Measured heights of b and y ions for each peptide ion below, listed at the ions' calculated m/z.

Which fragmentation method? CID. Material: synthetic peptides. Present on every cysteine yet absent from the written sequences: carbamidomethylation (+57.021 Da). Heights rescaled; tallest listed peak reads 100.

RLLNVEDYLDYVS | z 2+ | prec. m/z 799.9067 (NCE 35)
368.182 1 y3
383.277 1 b3
483.209 2 y4
497.319 1 b4
596.293 5 y5
616.320 12 b10²⁺
697.851 55 b11²⁺
725.430 9 b6
747.385 100 b12²⁺
759.356 4 y6
840.457 3 b7
874.383 1 y7
1003.425 5 y8
1116.605 7 b9
1231.632 13 b10
1394.695 11 b11

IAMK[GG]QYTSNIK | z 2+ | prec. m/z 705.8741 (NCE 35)
260.197 4 y2
316.169 1 b3
374.240 11 y3
427.224 2 y7²⁺
461.272 15 y4
519.258 2 b8²⁺
548.293 18 y8²⁺
558.307 14 b4
562.320 19 y5
576.279 2 b9²⁺
613.814 100 y9²⁺
632.821 4 b10²⁺
649.332 40 y10²⁺
686.365 12 b5
725.383 22 y6
849.429 10 b6
853.441 36 y7
950.476 8 b7
1037.508 4 b8
1095.579 11 y8
1151.551 6 b9
1226.620 5 y9
1264.635 10 b10

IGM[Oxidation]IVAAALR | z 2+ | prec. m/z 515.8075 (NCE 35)
171.113 5 b2
175.119 9 y1
288.203 15 y2
300.695 3 y6²⁺
318.148 33 b3
357.237 3 y7²⁺
359.240 29 y3
430.277 72 y4
431.232 67 b4
459.266 12 y9²⁺
501.314 100 y5
530.301 35 b5
600.383 89 y6
601.338 57 b6
672.375 20 b7
713.467 52 y7
743.412 12 b8
856.496 8 b9
860.502 4 y8
917.524 6 y9

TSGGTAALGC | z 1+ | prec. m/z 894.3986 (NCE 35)
349.154 5 y3
420.191 18 y4
475.215 8 b6
491.228 10 y5
546.252 27 b7
592.276 5 y6
649.297 8 y7
659.336 100 b8
706.319 40 y8
716.357 40 b9

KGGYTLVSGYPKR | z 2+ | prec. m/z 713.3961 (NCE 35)
243.145 1 b3
303.214 3 y2
400.267 25 y3
406.208 16 b4
432.235 2 b9²⁺
460.272 4 y8²⁺
507.256 8 b5
510.795 6 y9²⁺
562.293 4 b11²⁺
563.330 14 y4
592.327 12 y10²⁺
620.340 83 b6
626.340 6 b12²⁺
649.349 84 y12²⁺
707.383 61 y6
719.409 6 b7
806.441 100 b8
863.462 5 b9
919.536 51 y8
1020.584 56 y9
1026.526 32 b10
1123.578 3 b11
1183.647 5 y10
1240.668 7 y11
1251.673 34 b12
1297.690 34 y12

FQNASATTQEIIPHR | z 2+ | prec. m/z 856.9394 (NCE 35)
276.134 3 b2
312.178 2 y2
390.177 2 b3
409.231 100 y3
461.214 3 b4
497.277 3 y8²⁺
522.315 28 y4
547.801 1 y9²⁺
548.246 2 b5
583.320 1 y10²⁺
619.283 2 b6
626.836 1 y11²⁺
635.399 7 y5
719.376 8 y13²⁺
720.331 2 b7
764.441 13 y6
769.884 2 b14²⁺
783.405 3 y14²⁺
821.379 5 b8
892.500 7 y7
949.437 3 b9
993.548 13 y8
1078.480 4 b10
1094.595 20 y9
1165.632 12 y10
1191.564 13 b11
1252.664 20 y11
1304.648 48 b12
1323.702 7 y12
1437.745 8 y13
1538.760 5 b14

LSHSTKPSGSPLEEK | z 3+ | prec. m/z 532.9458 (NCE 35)
276.155 53 y2
308.171 6 y5²⁺
327.682 6 b6²⁺
338.182 18 b3
425.214 12 b4
472.240 82 y9²⁺
491.751 12 b10²⁺
518.282 12 y4
526.262 6 b5
586.812 24 y11²⁺
615.335 24 y5
630.328 88 y12²⁺
654.357 29 b6
661.341 100 b13²⁺
698.857 76 y13²⁺
702.367 6 y6
725.862 12 b14²⁺
742.373 18 y14²⁺
759.388 12 y7
846.420 12 y8
943.473 35 y9

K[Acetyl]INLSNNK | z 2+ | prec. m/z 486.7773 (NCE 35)
147.113 3 y1
256.166 47 b4²⁺
261.156 3 y2
284.197 27 b2
299.682 26 b5²⁺
356.703 1 b6²⁺
375.199 8 y3
398.240 19 b3
413.725 1 b7²⁺
462.231 29 y4
511.324 17 b4
575.315 25 y5
598.356 5 b5
689.358 100 y6
712.399 2 b6
802.442 6 y7
826.442 15 b7